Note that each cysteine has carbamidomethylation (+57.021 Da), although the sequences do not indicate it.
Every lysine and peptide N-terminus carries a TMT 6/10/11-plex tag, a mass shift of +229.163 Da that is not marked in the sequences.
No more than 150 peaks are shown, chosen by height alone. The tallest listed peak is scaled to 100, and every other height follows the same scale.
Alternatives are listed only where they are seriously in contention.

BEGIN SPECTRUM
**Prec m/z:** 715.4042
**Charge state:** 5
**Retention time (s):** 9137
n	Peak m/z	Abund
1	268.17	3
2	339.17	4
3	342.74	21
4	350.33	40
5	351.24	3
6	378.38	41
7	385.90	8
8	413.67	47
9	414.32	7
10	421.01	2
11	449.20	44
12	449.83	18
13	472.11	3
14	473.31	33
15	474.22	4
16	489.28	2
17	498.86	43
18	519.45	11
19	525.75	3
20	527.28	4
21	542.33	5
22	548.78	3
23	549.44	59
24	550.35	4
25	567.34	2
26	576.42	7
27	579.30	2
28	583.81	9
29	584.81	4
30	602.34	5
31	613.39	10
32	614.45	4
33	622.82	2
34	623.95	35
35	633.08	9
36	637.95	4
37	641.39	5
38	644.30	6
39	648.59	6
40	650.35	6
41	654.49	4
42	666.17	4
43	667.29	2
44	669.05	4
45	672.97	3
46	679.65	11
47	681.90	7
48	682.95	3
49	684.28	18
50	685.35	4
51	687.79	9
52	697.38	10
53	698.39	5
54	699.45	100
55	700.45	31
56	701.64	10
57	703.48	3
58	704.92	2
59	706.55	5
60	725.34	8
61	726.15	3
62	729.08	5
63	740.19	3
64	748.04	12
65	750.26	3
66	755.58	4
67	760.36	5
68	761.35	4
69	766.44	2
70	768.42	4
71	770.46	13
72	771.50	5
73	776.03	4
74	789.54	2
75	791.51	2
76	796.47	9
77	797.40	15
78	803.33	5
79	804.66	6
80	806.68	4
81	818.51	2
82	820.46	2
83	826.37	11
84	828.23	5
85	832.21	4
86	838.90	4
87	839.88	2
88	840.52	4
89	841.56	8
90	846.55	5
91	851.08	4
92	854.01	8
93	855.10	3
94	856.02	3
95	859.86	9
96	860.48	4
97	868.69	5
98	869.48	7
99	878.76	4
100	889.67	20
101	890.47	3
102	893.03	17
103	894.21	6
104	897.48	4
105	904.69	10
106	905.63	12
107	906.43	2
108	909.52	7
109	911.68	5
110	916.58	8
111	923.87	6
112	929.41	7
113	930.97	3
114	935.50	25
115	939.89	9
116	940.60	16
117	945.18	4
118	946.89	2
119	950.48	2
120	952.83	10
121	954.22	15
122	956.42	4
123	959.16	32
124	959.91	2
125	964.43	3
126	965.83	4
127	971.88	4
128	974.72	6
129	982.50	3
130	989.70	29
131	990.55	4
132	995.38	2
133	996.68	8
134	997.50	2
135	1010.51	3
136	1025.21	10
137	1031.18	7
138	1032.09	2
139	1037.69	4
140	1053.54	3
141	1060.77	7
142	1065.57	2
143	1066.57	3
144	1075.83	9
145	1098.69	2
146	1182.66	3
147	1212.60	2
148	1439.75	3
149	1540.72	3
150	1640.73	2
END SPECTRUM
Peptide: AVAAAAAAAVTPAAIAAATTTLAQEEPVAAPEPK - very strong
PTMs: only the fixed ones; Molecular formula: C153[13C]8H268N38[15N]2O50; Monoisotopic mass: 3571.9867 Da; Bonds covered: 20 of 33; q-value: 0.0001; Source protein: Serine/arginine repetitive matrix protein 1 (SRRM1, Q8IYB3); Position in protein: 836-869; Taxon: Homo sapiens; Neutral mass: 3571.985 Da
Identified fragments:
342.74,b6++
350.33,y4++
378.38,b7++
413.67,b8++
449.20,b9++
473.31,y2+
474.22,y2+ M+1
498.86,b10++
519.45,y8++
542.33,b4+
549.44,b11++
583.81,y9++
602.34,y3+
613.39,b5+
614.45,b5+ M+1
684.28,b6+
685.35,b6+ M+1
699.45,y4+
700.45,y4+ M+1
748.04,y12++
770.46,y5+
771.50,y5+ M+1
796.47,b17++
826.37,b8+
841.56,y6+
897.48,b9+
905.63,y15++
940.60,y7+
996.68,b10+
997.50,b10+ M+1
1037.69,y8+
1075.83,b23++

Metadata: The sample material stems from Homo sapiens. Recorded for this sample: fraction: 5. The protein sample was treated with trypsin for digestion. Which instrument and fragmentation? Orbitrap Fusion Lumos and CID. Fragment tolerance: 0.5 m/z.